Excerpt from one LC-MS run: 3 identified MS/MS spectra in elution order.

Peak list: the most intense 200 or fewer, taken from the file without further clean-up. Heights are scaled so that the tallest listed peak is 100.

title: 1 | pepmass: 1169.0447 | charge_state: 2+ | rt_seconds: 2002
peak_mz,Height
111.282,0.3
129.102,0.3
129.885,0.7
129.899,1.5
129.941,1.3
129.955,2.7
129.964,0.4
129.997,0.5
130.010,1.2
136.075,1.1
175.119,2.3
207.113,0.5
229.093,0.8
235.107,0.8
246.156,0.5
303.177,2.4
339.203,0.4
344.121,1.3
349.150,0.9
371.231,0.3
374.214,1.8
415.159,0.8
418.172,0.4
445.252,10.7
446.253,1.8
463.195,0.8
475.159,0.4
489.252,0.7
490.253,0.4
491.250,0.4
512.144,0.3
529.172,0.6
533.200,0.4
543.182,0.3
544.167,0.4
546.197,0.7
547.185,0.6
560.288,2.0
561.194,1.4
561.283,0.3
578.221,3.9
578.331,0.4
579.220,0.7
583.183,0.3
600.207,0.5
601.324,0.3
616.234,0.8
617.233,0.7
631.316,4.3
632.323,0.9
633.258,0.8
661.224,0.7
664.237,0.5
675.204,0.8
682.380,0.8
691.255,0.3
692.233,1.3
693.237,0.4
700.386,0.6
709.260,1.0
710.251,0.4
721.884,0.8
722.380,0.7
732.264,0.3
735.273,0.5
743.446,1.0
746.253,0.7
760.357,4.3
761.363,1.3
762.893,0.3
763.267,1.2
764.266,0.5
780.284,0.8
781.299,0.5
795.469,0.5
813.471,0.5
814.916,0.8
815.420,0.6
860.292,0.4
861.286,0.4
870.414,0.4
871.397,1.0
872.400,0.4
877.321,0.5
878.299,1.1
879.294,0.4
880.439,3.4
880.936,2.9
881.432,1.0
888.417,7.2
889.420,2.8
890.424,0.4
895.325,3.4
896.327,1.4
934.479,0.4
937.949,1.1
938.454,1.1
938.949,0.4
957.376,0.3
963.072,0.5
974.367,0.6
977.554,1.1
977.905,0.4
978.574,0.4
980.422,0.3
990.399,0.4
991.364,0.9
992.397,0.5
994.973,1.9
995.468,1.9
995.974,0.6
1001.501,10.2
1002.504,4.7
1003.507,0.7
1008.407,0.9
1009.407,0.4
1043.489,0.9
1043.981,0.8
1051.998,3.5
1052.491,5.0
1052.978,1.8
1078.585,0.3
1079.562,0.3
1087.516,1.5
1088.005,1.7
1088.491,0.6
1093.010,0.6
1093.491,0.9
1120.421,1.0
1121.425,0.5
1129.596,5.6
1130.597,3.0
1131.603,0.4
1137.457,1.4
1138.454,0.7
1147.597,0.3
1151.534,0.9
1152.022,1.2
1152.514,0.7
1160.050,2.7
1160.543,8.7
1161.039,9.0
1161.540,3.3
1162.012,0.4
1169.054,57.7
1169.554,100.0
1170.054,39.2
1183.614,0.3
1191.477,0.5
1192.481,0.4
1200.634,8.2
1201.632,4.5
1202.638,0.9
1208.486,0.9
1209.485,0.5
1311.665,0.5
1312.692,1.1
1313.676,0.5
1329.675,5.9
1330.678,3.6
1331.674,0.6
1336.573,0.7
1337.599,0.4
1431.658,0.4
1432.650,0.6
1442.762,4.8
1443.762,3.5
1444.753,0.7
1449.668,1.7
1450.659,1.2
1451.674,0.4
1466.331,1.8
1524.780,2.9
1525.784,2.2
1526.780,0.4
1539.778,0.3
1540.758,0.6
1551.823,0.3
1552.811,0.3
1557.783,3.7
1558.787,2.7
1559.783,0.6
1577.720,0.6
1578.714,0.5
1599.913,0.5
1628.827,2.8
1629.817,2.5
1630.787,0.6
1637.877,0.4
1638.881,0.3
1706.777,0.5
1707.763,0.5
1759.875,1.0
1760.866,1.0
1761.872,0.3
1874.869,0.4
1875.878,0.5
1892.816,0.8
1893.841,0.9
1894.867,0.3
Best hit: YANNDMADLEAKLQEADAAGAR, probability 99%
Peak annotations: 445.252 -> y5+, 1001.501 -> y10+, 1200.634 -> y12+, 888.417 -> y9+, 1329.675 -> y13+, 1129.596 -> y11+, 1052.491 -> y20++ iso1, 1442.762 -> y14+, 1002.504 -> y10+ iso1, 1201.632 -> y12+ iso1, 760.357 -> y8+, 631.316 -> y7+, 578.221 -> b5+, 1557.783 -> y15+, 1330.678 -> y13+ iso1, 1443.762 -> y14+ iso1, 1051.998 -> y20++, 880.439 -> y17++, 895.325 -> b8+, 1130.597 -> y11+ iso1, 880.936 -> y17++ iso1, 889.420 -> y9+ iso1, 1628.827 -> y16+, 1558.787 -> y15+ iso1, 1629.817 -> y16+ iso1, 303.177 -> y3+, 175.119 -> y1+, 995.468 -> y19++ iso1, 994.973 -> y19++, 374.214 -> y4+, 446.253 -> y5+ iso1, 1449.668 -> b13+, 1087.516 -> y21++, 1137.457 -> b10+, 896.327 -> b8+ iso1, 561.194 -> b5-NH3+, 761.363 -> y8+ iso1, 692.233 -> b6-NH3+, 344.121 -> internal-NND, 763.267 -> b7-NH3+, 937.949 -> y18++, 878.299 -> b8-NH3+, 938.454 -> y18++ iso1, 136.075 -> imm Y, 709.260 -> b6+, 1760.866 -> y17+ iso1, 1759.875 -> y17+, 871.397 -> y9-NH3+, 1120.421 -> b10-NH3+, 881.432 -> y17++ iso2, 349.150 -> b3+, 1202.638 -> y12+ iso2, 1043.489 -> y20-NH3++, 632.323 -> y7+ iso1, 1208.486 -> b11+, 1008.407 -> b9+, 463.195 -> b4+, 235.107 -> b2+, 1892.816 -> b17+, 229.093 -> internal-NN, 721.884 -> y14++, 415.159 -> internal-ANND, 814.916 -> y16++, 1138.454 -> b10+ iso1, 1444.753 -> y14+ iso2, 1336.573 -> b12+, 722.380 -> y14++ iso1, 579.220 -> b5+ iso1, 1003.507 -> y10+ iso2, 1331.674 -> y13+ iso2, 1559.783 -> y15+ iso2, 1577.720 -> b14+, 1432.650 -> b13-NH3+, 1540.758 -> y15-NH3+, 815.420 -> y16++ iso1, 995.974 -> y19++ iso2, 1209.485 -> b11+ iso1, 207.113 -> a2+, 1578.714 -> b14+ iso1, 1311.665 -> y13-H2O+, 246.156 -> y2+, 1706.777 -> b15+, 764.266 -> b7-NH3+ iso1, 877.321 -> b8-H2O+, 1121.425 -> b10-NH3+ iso1, 1009.407 -> b9+ iso1, 872.400 -> y9-NH3+ iso1, 870.414 -> y9-H2O+, 1131.603 -> y11+ iso2, 879.294 -> b8-NH3+ iso1, 1431.658 -> b13-H2O+, 938.949 -> y18++ iso2, 693.237 -> b6-NH3+ iso1, 990.399 -> b9-H2O+, 475.159 -> internal-NNDM, 890.424 -> y9+ iso2, 691.255 -> b6-H2O+, 1539.778 -> y15-H2O+, 1761.872 -> y17+ iso2, 1183.614 -> y12-NH3+
Further peaks fit a co-eluting peptide: VGSILTELPDSFTPHPTLEKR (2+, m/z 1169.13): 700.386 -> b7+, 813.471 -> b8+, 977.554 -> y8+, 1312.692 -> y11+, 1524.780 -> y13+

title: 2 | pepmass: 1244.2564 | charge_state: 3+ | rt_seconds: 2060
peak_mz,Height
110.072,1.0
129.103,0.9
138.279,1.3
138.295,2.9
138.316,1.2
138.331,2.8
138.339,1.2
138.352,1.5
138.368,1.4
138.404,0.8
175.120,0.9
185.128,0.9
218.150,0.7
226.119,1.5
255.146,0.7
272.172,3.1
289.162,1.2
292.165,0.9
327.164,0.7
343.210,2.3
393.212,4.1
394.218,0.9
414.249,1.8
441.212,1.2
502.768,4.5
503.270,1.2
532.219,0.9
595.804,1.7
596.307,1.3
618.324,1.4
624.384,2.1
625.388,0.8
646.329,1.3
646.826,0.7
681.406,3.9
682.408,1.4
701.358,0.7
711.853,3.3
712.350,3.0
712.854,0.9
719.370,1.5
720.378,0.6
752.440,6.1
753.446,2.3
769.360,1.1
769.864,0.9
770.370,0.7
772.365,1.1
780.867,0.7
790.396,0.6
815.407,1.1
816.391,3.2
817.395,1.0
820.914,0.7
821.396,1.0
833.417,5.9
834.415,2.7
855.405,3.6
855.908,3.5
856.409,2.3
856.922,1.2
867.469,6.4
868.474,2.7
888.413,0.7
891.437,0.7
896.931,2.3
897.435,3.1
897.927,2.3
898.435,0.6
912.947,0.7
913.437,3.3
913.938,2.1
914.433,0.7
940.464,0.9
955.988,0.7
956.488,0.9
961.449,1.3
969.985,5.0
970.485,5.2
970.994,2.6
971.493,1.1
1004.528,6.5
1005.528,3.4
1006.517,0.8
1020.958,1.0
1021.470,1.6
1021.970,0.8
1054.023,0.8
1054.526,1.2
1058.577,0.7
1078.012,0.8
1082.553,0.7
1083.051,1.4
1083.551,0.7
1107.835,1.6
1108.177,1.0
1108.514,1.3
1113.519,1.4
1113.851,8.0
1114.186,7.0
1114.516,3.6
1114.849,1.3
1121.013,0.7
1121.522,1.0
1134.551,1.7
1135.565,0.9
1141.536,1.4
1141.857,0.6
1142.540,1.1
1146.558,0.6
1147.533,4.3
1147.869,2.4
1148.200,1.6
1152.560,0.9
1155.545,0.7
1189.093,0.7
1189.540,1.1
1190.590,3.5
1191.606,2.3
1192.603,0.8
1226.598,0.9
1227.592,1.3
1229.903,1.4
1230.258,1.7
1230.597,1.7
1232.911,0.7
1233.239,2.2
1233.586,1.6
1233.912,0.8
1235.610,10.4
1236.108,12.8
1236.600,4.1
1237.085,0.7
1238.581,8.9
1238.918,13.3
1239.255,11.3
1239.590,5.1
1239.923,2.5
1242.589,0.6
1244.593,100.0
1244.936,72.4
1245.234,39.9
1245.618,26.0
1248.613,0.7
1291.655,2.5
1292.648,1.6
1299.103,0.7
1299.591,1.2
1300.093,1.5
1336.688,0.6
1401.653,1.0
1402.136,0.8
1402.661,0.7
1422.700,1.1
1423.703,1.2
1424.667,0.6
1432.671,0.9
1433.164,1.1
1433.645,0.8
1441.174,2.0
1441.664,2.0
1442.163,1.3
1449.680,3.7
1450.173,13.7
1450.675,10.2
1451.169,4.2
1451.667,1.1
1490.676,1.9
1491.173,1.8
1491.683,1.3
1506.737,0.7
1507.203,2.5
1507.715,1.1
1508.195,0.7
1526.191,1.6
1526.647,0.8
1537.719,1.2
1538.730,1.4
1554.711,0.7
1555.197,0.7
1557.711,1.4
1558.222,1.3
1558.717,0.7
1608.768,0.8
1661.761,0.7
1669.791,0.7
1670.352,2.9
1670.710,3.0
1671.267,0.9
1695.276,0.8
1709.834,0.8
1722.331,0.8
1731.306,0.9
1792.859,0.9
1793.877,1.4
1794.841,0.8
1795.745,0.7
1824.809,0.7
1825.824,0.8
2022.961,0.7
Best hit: KYTPQTNPGFNNQSLCLDTADMTWHDAGPIAAPR, probability 99%
Peak annotations: 1238.918 -> precursor-NH3+++ iso1, 1239.255 -> precursor-NH3+++ iso2, 1238.581 -> precursor-NH3+++, 1004.528 -> y10+, 867.469 -> y9+, 752.440 -> y8+, 833.417 -> b7+, 1239.590 -> precursor-NH3+++ iso3, 502.768 -> y10++, 393.212 -> b3+, 681.406 -> y7+, 1449.680 -> y27++, 855.405 -> y16++, 855.908 -> y16++ iso1, 1190.590 -> y11+, 1005.528 -> y10+ iso1, 711.853 -> y13++, 913.437 -> b8-NH3+, 816.391 -> b7-NH3+, 272.172 -> y2+, 712.350 -> y13++ iso1, 834.415 -> b7+ iso1, 868.474 -> y9+ iso1, 1291.655 -> y12+, 343.210 -> y3+, 856.409 -> y16++ iso2, 753.446 -> y8+ iso1, 624.384 -> y6+, 1441.174 -> y27-NH3++, 1441.664 -> y27-NH3++ iso1, 414.249 -> y4+, 1134.551 -> b10+, 595.804 -> y11++, 1292.648 -> y12+ iso1, 226.119 -> internal-PQ, 719.370 -> b6+, 1538.730 -> y14+ iso1, 618.324 -> b5+, 1113.519 -> y31+++, 682.408 -> y7+ iso1, 1442.163 -> y27-NH3++ iso2, 596.307 -> y11++ iso1, 646.329 -> y12++, 1423.703 -> y13+ iso1, 441.212 -> internal-PQTN, 503.270 -> y10++ iso1, 1537.719 -> y14+, 815.407 -> b7-H2O+, 769.360 -> y14++, 1422.700 -> y13+, 817.395 -> b7-NH3+ iso1, 110.072 -> imm H, 1121.522 -> y21++ iso1, 1020.958 -> y19++, 769.864 -> y14++ iso1, 185.128 -> internal-IA, 175.120 -> y1+, 292.165 -> b2+, 394.218 -> b3+ iso1, 712.854 -> y13++ iso2, 625.388 -> y6+ iso1, 1825.824 -> y17+ iso1, 1709.834 -> y16+, 1608.768 -> y15+, 914.433 -> b8-NH3+ iso1, 888.413 -> b16-H2O++, 1299.103 -> y24++, 701.358 -> b6-H2O+, 1248.613 -> b11+, 1824.809 -> y17+, 780.867 -> b14-NH3++, 327.164 -> internal-TPQ, 255.146 -> y2-NH3+, 770.370 -> y14++ iso2, 1121.013 -> y21++, 646.826 -> y12++ iso1, 1669.791 -> y31++, 720.378 -> b6+ iso1

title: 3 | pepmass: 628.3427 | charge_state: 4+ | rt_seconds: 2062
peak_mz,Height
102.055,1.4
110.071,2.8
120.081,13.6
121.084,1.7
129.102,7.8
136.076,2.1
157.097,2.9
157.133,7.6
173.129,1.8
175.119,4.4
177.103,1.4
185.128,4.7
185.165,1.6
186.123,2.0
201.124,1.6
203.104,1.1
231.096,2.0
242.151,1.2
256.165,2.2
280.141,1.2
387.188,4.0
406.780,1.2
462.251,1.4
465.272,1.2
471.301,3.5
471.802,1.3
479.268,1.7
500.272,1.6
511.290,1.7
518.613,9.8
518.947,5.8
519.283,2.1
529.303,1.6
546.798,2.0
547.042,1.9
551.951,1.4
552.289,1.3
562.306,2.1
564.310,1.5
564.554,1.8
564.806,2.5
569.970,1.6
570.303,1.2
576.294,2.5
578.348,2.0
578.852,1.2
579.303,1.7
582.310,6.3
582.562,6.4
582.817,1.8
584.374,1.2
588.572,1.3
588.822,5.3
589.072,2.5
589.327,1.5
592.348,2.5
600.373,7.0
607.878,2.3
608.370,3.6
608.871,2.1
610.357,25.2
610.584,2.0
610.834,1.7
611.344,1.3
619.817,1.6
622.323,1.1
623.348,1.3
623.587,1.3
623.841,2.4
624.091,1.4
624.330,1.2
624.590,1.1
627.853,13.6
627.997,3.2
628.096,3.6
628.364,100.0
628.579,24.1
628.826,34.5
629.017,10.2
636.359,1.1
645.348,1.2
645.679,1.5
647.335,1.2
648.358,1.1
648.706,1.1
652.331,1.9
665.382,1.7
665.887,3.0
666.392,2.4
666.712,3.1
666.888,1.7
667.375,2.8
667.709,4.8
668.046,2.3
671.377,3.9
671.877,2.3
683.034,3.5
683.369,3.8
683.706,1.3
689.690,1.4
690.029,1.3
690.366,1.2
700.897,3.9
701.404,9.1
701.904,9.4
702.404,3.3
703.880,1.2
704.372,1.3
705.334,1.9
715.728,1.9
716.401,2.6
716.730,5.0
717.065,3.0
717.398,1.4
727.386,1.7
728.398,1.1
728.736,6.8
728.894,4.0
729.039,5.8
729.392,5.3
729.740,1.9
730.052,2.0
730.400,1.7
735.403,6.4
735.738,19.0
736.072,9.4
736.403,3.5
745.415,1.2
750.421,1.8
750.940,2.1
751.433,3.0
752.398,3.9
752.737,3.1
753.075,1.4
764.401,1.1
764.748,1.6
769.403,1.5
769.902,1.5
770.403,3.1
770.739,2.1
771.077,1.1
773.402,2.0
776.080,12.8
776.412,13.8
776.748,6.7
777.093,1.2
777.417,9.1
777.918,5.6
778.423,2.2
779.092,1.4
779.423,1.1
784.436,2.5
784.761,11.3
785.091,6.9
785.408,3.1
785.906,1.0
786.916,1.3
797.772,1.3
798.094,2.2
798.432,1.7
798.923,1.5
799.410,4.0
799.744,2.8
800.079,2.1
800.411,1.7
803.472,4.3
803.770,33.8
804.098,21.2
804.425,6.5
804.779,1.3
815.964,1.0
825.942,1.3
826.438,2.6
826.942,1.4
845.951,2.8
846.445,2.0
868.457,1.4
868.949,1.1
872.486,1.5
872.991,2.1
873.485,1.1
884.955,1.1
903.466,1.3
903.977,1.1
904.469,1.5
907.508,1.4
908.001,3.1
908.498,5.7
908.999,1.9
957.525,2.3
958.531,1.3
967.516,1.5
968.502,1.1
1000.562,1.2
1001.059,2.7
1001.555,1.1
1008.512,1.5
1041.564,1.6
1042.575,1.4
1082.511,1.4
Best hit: AIAAHLKDHPDADVDELIRAALR, probability 99%
Peak annotations: 776.412 -> y21+++ iso1, 776.080 -> y21+++, 518.613 -> y14+++, 157.133 -> a2+, 728.736 -> y19+++, 776.748 -> y21+++ iso2, 582.562 -> y21++++ iso1, 582.310 -> y21++++, 518.947 -> y14+++ iso1, 729.392 -> y13++ iso1, 185.128 -> b2+, 175.119 -> y1+, 728.894 -> y13++, 671.377 -> y12++, 752.398 -> y20+++, 683.369 -> y18+++ iso1, 683.034 -> y18+++, 471.301 -> y8++, 752.737 -> y20+++ iso1, 110.071 -> imm H, 845.951 -> y15++, 564.806 -> y20++++ iso1, 576.294 -> b11-H2O++, 623.841 -> precursor-H2O++++, 671.877 -> y12++ iso1, 957.525 -> b9+, 256.165 -> b3+, 519.283 -> y14+++ iso2, 846.445 -> y15++ iso1, 610.584 -> y22++++, 578.348 -> y10++, 564.554 -> y20++++, 582.817 -> y21++++ iso2, 479.268 -> b9++, 610.834 -> y22++++ iso1, 967.516 -> y17++, 645.679 -> y17+++ iso1, 564.310 -> y15+++, 102.055 -> imm E, 753.075 -> y20+++ iso2, 624.091 -> precursor-NH3++++, 471.802 -> y8++ iso1, 683.706 -> y18+++ iso2, 903.466 -> y16++, 958.531 -> b9+ iso1, 280.141 -> internal-AAH, 578.852 -> y10++ iso1, 406.780 -> y7++, 645.348 -> y17+++

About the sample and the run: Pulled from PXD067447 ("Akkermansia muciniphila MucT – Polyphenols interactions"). Organism of origin: Akkermansia muciniphila ATCC BAA-835. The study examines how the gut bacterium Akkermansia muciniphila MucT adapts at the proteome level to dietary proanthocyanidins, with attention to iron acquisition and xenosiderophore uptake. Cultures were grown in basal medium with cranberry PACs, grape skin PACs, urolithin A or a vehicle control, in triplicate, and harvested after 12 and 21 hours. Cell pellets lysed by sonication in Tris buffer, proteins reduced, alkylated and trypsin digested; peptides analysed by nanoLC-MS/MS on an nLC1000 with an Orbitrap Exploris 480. Experimental condition: strain: MucT (ATCC BAA-835); material: cells; medium: basal medium; treatment: vehicle control; time: 12 h. The peptides result from digestion with trypsin. Measured on Orbitrap Exploris 480 (HCD).